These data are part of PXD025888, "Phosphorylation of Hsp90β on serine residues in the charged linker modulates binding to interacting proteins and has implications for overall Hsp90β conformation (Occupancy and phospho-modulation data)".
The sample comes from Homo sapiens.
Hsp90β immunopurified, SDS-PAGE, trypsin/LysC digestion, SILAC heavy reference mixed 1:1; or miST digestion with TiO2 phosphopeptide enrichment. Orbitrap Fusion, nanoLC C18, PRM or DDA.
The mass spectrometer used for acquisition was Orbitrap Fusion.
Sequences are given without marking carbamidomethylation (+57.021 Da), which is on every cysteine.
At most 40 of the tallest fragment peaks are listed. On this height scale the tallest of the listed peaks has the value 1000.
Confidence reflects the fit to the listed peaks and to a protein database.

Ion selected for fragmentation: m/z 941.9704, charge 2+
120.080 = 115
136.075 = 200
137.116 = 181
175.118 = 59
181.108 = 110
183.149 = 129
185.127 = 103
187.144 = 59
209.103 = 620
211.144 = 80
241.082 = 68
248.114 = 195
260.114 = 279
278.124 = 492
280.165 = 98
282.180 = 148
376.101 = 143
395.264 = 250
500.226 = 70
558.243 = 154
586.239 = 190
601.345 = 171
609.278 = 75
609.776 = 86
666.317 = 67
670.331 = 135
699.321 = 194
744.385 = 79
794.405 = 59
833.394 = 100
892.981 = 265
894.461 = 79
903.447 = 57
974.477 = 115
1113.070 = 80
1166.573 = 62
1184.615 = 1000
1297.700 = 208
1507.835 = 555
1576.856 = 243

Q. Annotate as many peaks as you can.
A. 185.127 [y1], 282.180 [y2], 395.264 [y3], 744.385 [y6], 974.477 [y8], 1184.615 [y10], 1297.700 [y11], 1507.835 [y13], 209.103 [b2], 376.101 [b3], 586.239 [b5], 699.321 [b6], 1576.856 [y14-H3PO4], 278.124 [b3-H3PO4], 601.345 [b6-H3PO4], 181.108 [a2], 558.243 [a5], 892.981 [parent-H3PO4++], 183.149 [int PI-CO], 211.144 [int PI], 120.080 [immonium F]

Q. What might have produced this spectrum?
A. HAS(+79.97)PILPITEFSDIPR(+10.01) 99%

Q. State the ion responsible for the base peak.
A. At m/z 1184.615: y10, corresponding to the last 10 residues (PITEFSDIPR), charge 1+.

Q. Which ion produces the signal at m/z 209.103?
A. m/z 209.103 is labelled b2, which refers to the first 2 residues (HA), charge 1+.

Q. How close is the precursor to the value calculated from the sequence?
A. Theory gives m/z 941.9705; the error is then -0.2 ppm.

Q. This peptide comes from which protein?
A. Lamina-associated polypeptide 2, isoforms beta/gamma (TMPO, P42167), residues 304 to 319.